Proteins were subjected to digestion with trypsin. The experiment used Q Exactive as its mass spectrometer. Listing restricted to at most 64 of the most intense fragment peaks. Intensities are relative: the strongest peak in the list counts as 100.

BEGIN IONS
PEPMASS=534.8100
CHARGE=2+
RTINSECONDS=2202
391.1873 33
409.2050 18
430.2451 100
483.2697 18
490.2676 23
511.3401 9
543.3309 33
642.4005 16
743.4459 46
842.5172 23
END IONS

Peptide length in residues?
It has 9 residues.

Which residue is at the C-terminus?
K = lysine.

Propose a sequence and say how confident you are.
* EPVTVIPWK (0.99)

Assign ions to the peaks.
430.2451 (y(3)), 543.3309 (y(4)), 642.4005 (y(5)), 743.4459 (y(6)), 842.5172 (y(7)), 409.2050 (b(4)-18)

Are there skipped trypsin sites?
It has none.

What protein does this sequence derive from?
Ascorbate transporter, chloroplastic (PHT4;4, Q8GX78), residues 336 to 344 (other genes whose proteins hold it: 2).